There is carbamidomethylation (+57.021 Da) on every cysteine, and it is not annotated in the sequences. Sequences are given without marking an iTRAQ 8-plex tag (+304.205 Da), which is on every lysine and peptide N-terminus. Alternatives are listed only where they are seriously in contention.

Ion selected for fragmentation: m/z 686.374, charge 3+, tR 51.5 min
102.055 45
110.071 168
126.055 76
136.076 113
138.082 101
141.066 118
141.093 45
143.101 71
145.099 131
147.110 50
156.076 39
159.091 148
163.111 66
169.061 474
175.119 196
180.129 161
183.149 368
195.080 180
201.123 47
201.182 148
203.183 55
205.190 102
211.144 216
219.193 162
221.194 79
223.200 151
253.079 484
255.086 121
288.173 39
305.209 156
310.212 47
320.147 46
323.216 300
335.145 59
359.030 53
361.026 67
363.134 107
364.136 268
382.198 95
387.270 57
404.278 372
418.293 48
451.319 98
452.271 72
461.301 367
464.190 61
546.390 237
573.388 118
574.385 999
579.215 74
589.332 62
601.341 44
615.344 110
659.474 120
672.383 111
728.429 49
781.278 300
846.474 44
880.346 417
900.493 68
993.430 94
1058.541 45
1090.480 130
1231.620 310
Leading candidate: FYISEGGVDIANVVNR (0.90)
Modifications: only the fixed ones
Formula: C85[13C]7H145N24[15N]O28
Calculated mass: 2056.0896 Da
Taxon: Penaeus vannamei
Order not shown by the fragments: F1-Y2, S4-G7, D9-I10, N12-N15
Ions assigned: 102.055 is imm E, 136.076 is imm Y, 175.119 is y1, 601.341 is y5, 615.344 is b2, 672.383 is y6, 728.429 is b3, 900.493 is y8, 1058.541 is b7

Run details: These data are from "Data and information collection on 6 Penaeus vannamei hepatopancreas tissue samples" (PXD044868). The sample was taken from Penaeus vannamei. Sample conditions: material: hepatopancreas; treatment: white spot syndrome virus infection; time: 12 h post infection. Proteolysis was carried out with trypsin. The spectra were recorded on Q Exactive HF.